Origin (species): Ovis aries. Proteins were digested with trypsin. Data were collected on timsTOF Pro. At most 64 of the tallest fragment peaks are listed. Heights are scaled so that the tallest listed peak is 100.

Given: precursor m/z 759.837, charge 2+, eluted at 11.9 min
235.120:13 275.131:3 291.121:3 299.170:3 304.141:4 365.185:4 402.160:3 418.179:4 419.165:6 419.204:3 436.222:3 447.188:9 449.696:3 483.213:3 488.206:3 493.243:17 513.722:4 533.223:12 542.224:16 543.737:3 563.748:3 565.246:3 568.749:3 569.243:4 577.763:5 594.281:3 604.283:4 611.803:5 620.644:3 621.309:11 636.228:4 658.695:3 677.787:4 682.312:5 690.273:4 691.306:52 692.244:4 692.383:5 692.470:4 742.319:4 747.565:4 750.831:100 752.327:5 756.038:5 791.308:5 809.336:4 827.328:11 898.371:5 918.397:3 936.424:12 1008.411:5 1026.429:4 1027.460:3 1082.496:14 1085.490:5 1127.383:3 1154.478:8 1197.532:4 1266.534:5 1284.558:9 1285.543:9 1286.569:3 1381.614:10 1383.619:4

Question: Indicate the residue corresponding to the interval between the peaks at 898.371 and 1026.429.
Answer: The gap is 128.058, which matches glutamine (Q), residue mass 128.059.

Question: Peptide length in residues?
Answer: Its length is 15 residues.

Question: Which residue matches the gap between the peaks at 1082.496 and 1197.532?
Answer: Subtraction gives 115.036, which matches the residue mass of aspartate (D) (115.027).

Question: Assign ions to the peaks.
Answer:
365.185 y3 +MSK
436.222 y4 +A
493.243 y5 +G
621.309 y6 +Q
1082.496 y11
1197.532 y12 +D
1284.558 y13 +S
1381.614 y14 +P
691.306 y14++
235.120 b2 +HP
827.328 b8
898.371 b9 +A
449.696 b9++
1026.429 b10 +Q
513.722 b10++
542.224 b11++ +G
1154.478 b12 +A
1285.543 b13 +M
419.204 y4-NH3
604.283 y6-NH3
918.397 y10-NH3
1266.534 y13-H2O
682.312 y14-H2O++
304.141 b3-H2O
419.165 b4-H2O
809.336 b8-H2O
1008.411 b10-H2O
533.223 b11-H2O++
568.749 b12-H2O++
569.243 b12-NH3++
677.787 b14-H2O++
750.831 prec-H2O++
447.188 internal PSDF

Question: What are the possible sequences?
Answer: HPSDFGADAQGAMSK, 0.99

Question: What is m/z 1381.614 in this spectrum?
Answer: What appears at m/z 1381.614 is y14, namely the last 14 residues (PSDFGADAQGAMSK), charge 1+.

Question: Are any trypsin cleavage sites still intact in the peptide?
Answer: No, none.

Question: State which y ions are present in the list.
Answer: y3, y4, y5, y6, y11, y12, y13 and y14.

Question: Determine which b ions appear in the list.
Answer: b2, b8, b9, b10, b11, b12 and b13.